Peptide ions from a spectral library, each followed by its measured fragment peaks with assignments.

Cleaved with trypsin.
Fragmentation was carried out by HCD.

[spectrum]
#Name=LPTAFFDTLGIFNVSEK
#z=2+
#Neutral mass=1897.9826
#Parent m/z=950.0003
# Peak m/z	abundance	ion
171.114	109	internal LG
173.092	77	internal TA
181.098	198	internal PT-H2O
183.149	376	a_2
199.108	279	internal PT
211.144	379	b_2
243.135	79
252.135	437	internal PTA-H2O
258.146	64	y_2-H2O
262.118	119	internal FN
267.149	65
268.165	77
270.145	413	internal PTA
294.181	174	b_3-H2O
302.150	74	internal TAF-H2O
312.192	305	b_3
320.162	102	internal TAF
337.224	57
339.204	72
355.234	168	a_4
363.187	601	y_3
365.219	202	b_4-H2O
383.230	349	b_4
387.192	58
389.218	235
410.169	71	internal FFD
417.215	385	internal PTAF
462.258	224	y_4
502.213	66
502.299	344	a_5
512.292	74	b_5-H2O
530.297	156	b_5
536.286	107
564.279	109	internal PTAFF
576.303	285	y_5
577.296	72
649.370	92	a_6
677.359	61	b_6
679.308	157	internal PTAFFD
723.367	585	y_6
762.364	87
792.390	120	b_7
793.403	59
794.404	69	y_14++
836.448	130	y_7
860.457	68
865.439	67
875.435	137	b_8-H2O
893.469	999	y_8
893.957	151
932.451	116
1006.561	309	y_9
1007.537	177
1045.544	104	b_10-H2O
1063.543	135	b_10
1107.606	438	y_10
1176.632	67	b_11
1222.631	626	y_11
1352.693	75	y_12-NH3
1369.706	776	y_12
1516.761	467	y_13
1587.819	290	y_14
1589.795	109
1688.859	270	y_15
Assignment confidence: confident

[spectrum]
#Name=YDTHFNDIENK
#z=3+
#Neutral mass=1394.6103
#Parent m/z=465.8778
# Peak m/z	abundance	ion
147.045	377
147.114	999	y_1
161.093	152
175.120	362
185.056	338
187.146	237
189.087	262
190.217	167
201.123	272
204.413	150
215.139	220
217.081	184
223.109	180
223.157	163
226.119	363
239.114	419
244.130	194	y_2-NH3
244.163	189
249.127	212
251.105	214	a_2
251.151	177
261.157	626	y_2
263.141	202
301.131	326
335.194	181
336.130	294	internal DTH-H2O
337.148	228
354.140	396	internal DTH
366.185	165
372.187	434	y_3-H2O
384.721	249
387.226	248
390.199	322	y_3
468.237	186
501.206	210
508.746	345	y_8++
551.267	198
559.266	237	y_9++
615.253	250
616.240	175
617.276	193
618.317	209	y_5
631.378	546
705.336	183
730.278	557
732.355	377	y_6
843.352	186
879.416	392	y_7
893.345	193	b_7
972.393	179
973.414	182
Assignment confidence: confident